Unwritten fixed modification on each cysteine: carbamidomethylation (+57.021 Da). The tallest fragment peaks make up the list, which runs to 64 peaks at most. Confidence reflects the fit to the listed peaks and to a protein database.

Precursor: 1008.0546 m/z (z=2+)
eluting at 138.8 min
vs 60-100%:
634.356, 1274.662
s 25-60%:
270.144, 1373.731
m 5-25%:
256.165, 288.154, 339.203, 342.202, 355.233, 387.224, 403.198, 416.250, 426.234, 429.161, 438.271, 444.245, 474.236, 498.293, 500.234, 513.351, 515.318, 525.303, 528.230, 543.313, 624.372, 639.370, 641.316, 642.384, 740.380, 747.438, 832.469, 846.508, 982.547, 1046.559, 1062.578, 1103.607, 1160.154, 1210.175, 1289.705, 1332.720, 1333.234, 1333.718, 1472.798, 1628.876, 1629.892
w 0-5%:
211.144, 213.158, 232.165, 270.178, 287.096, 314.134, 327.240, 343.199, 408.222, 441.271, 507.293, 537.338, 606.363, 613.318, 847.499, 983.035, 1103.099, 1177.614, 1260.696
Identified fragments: none
First choice: no confident match
Neutral mass: 2014.095 Da

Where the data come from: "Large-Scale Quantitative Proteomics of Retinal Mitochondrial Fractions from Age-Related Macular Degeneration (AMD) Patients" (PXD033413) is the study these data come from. The sample was taken from Homo sapiens. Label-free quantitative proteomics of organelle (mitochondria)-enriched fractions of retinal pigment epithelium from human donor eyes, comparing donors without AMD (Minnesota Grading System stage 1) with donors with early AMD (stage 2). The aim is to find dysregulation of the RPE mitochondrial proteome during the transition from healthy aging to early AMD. The sample: material: retinal pigment epithelium, organelle-enriched fraction; clinical group: early AMD (Minnesota Grading System stage 2). For digestion, trypsin was used. Measurements were performed with Orbitrap Fusion Lumos as the instrument.